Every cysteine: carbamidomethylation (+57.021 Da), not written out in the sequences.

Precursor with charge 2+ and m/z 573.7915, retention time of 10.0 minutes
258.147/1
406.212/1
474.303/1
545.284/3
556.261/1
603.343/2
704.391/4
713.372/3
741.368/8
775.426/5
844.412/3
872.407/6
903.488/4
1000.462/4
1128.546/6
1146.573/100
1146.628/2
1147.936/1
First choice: NEQATESIVR, 90%
Chemical formula: C46H79N15O19
Calculated mass: 1145.5677 Da
Bonds covered: 5 of 9
Measured neutral mass: 1145.568 Da
Fragment ions:
474.303  y4
603.343  y5
704.391  y6
775.426  y7
903.488  y8
1146.573  precursor
Probably mixed in: RGEMVPAMQK/2 at m/z 573.79, with y3 406.212, b7 741.368, b8 872.407, b9 1000.462

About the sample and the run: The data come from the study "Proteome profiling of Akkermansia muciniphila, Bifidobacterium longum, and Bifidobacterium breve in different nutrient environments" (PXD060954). organism=Akkermansia muciniphila ATCC BAA-835. Conditions of this sample: strain: ATCC BAA-835; treatment: monoculture; medium: BHI base medium; material: cell pellet; time: 24 h. Digestion protease: trypsin. Note that the instrument was timsTOF Pro.